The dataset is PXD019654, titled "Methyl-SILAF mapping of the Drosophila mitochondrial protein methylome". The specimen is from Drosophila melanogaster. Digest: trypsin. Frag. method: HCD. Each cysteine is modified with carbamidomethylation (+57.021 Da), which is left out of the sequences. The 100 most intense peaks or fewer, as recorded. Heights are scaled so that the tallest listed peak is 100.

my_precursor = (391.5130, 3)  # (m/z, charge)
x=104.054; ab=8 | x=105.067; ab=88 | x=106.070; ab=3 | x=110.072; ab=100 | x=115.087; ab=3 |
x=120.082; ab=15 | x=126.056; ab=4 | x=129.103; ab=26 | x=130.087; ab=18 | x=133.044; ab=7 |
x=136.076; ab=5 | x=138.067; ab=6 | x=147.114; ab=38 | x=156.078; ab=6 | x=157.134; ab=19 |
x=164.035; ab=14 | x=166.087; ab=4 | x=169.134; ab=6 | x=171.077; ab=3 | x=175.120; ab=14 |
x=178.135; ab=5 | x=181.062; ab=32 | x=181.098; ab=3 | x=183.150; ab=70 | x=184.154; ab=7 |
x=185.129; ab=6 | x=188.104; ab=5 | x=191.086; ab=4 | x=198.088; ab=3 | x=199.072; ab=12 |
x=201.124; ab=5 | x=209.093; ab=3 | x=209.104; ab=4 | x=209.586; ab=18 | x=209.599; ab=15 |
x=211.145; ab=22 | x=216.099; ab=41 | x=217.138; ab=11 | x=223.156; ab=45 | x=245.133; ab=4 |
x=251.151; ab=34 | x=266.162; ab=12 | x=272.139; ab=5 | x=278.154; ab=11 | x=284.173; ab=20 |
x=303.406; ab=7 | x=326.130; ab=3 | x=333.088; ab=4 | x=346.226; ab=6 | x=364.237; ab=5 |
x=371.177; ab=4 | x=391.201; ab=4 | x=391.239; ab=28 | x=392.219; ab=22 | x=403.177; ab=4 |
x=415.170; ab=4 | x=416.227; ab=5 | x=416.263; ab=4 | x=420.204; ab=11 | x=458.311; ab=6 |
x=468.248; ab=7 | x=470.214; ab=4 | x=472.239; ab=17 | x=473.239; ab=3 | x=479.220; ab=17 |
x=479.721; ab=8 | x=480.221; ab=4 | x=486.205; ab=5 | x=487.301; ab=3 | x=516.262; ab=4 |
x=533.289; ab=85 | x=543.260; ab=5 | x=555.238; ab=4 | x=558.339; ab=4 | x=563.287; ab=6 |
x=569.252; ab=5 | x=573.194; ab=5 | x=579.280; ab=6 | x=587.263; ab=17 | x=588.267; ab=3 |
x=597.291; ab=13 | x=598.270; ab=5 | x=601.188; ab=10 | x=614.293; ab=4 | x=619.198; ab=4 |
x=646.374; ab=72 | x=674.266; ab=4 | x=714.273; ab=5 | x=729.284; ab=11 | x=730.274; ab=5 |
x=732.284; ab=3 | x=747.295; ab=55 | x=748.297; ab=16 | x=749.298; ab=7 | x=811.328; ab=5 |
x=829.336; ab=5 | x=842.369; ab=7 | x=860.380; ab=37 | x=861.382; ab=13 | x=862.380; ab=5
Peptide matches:
1) SQPLCDGMHK (secure, 99%)
Molecular formula: C47H77N15O16S2
Calculated mass: 1171.5114 Da
Cleavages seen: 7 of 9
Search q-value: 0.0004
Species: Drosophila melanogaster
Residues whose order the peaks leave open: S1-Q2, G7-M8
Fragment annotation:
110.07	Imm-H
747.30	y6
216.10	b2
147.11	y1
860.38	y7
129.10	y1-18
284.17	y2
130.09	y1-17
587.26	y5
479.22	y8^2
472.24	y4
748.30	y6+i
861.38	y7+i
266.16	y2-18
199.07	b2-17
729.28	y6-18
479.72	y8^2+i
104.05	Imm-M
842.37	y7-18
133.04	Imm-C(cam)
749.30	y6+2i
486.21	internal-PLCD
862.38	y7+2i
730.27	y6-17
188.10	a2
569.25	y5-18
333.09	internal-CDG
480.22	y8^2+2i
674.27	internal-PLCDGM
470.21	y8-18^2
371.18	internal-PLC
588.27	y5+i
473.24	y4+i
198.09	b2-18
326.13	internal-GMH
Apparently also in the isolation window: READAAAAIQR (3+), giving y1 175.12, y3 416.26, y4 487.30, y5 558.34, b6 614.29